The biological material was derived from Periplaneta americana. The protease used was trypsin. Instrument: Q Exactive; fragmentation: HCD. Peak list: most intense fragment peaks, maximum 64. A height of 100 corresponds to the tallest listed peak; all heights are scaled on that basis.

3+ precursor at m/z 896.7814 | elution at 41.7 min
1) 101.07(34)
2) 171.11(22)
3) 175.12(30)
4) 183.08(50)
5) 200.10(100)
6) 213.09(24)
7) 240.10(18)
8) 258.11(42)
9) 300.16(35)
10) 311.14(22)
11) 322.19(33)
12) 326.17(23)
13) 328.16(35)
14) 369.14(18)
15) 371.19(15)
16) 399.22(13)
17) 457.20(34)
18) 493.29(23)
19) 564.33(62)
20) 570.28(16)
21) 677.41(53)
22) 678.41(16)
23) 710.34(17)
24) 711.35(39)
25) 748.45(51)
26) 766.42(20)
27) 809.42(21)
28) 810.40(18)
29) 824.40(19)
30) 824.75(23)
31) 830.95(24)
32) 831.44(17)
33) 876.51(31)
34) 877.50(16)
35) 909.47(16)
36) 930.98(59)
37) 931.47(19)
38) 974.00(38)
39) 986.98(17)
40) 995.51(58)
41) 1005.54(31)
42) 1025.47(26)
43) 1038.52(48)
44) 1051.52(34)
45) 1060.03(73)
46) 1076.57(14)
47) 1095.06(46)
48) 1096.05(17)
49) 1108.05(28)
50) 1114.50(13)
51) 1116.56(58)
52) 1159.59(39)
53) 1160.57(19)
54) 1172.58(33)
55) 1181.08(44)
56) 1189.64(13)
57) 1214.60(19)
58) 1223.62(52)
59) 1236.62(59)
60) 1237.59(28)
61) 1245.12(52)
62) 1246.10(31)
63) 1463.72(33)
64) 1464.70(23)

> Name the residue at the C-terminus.
R (arginine).

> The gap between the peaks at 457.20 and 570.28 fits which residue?
The difference is 113.08, which corresponds to leucine or isoleucine (L/I), residue mass 113.08.

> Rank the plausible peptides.
AQQELEEAEERADLAEQAIAK(carb)FR - strong, 90%

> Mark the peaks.
101.07: imm. Q, 175.12: y1, 183.08: b2-NH3, 200.10: b2, 240.10: int QE-H2O, 258.11: int QE, 300.16: int ADL, 311.14: b3-NH3, 322.19: y2, 328.16: b3, 371.19: int QEL, 457.20: b4, 493.29: y3, 564.33: y4, 570.28: b5, 677.41: y5, 748.45: y6, 766.42: y13++, 830.95: y14++, 876.51: y7, 930.98: y16++, 995.51: y17++, 1005.54: y8, 1051.52: y18-NH3++, 1060.03: y18++, 1108.05: y19-NH3++, 1116.56: y19++, 1172.58: y20-NH3++, 1181.08: y20++, 1245.12: y21++

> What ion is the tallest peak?
You are looking at b2 at m/z 200.10, which corresponds to the first 2 residues (AQ), charge 1+.

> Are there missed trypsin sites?
Total missed: 1 (after R11).

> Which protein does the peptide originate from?
Myosin heavy chain, muscle (ANN_16030, A0ABQ8SHU0), residues 2583 to 2605.

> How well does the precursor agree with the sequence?
The m/z should be 896.7790 in theory, so the error is +2.7 ppm.